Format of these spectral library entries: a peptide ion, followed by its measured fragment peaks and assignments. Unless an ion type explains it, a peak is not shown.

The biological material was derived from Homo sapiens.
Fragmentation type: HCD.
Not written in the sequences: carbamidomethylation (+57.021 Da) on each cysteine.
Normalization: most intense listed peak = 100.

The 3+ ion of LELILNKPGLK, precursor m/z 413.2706
-----
129.104 ... 28 = y_1-H2O
130.088 ... 10 = y_1-NH3
147.114 ... 13 = y_1
155.083 ... 7 = PG internal
199.182 ... 66 = LI-CO internal
207.641 ... 1 = y_4++
215.141 ... 98 = a_2
225.125 ... 4 = b_2-H2O
227.178 ... 26 = LI internal
228.136 ... 4 = LN internal
243.136 ... 65 = b_2
260.200 ... 4 = y_2
268.168 ... 9 = PGL internal
317.221 ... 7 = y_3
328.711 ... 4 = y_6++
338.210 ... 7 = b_3-H2O
341.222 ... 2 = ILN internal
356.222 ... 16 = b_3
385.254 ... 18 = y_7++
396.265 ... 11 = y_4-H2O
441.310 ... 1 = a_4
441.796 ... 20 = y_8++
469.310 ... 4 = b_4
489.824 ... 1 = y_9-NH3++
498.340 ... 14 = y_9++
542.371 ... 17 = y_5
553.858 ... 9 = y_10-H2O++
562.860 ... 10 = y_10++
639.394 ... 8 = y_6-NH3
656.415 ... 54 = y_6
752.477 ... 10 = y_7-NH3
769.500 ... 100 = y_7
882.586 ... 24 = y_8
-----
Chance of being right: 0.99

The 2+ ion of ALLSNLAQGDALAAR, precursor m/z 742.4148
-----
157.133 ... 26 = a_2
173.128 ... 8 = LS-CO internal
175.119 ... 24 = y_1
185.128 ... 42 = b_2
201.122 ... 10 = LS internal
202.082 ... 9 = SN internal
298.211 ... 13 = b_3
315.166 ... 18 = LSN internal
317.193 ... 13 = y_3
386.202 ... 10 = SNLA internal
482.259 ... 19 = b_5-NH3
499.287 ... 11 = b_5
501.313 ... 25 = y_5
612.367 ... 10 = b_6
673.363 ... 46 = y_7
784.394 ... 9 = y_8-NH3
801.415 ... 48 = y_8
872.458 ... 100 = y_9
985.543 ... 21 = y_10
1099.589 ... 27 = y_11
1186.614 ... 33 = y_12
-----
Chance of being right: 0.99

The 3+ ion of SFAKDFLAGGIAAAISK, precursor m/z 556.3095
-----
120.080 ... 63 = imm. F
129.102 ... 55 = y_1-H2O
130.086 ... 19 = y_1-NH3
147.113 ... 31 = y_1
186.087 ... 12 = AGG internal
201.123 ... 10 = y_4-NH3++
207.112 ... 100 = a_2
214.118 ... 43 = AAA internal
216.134 ... 17 = y_2-H2O
228.134 ... 21 = GGI internal
234.144 ... 79 = y_2
235.107 ... 47 = b_2
256.165 ... 13 = IAA internal
272.161 ... 11 = y_6-NH3++
299.172 ... 13 = LAGG internal
327.202 ... 20 = IAAA internal
343.199 ... 18 = AAIS internal
347.228 ... 35 = y_3
376.189 ... 11 = DFL internal
418.265 ... 30 = y_4
434.243 ... 16 = b_4
489.302 ... 51 = y_5
-----
Chance of being right: 0.99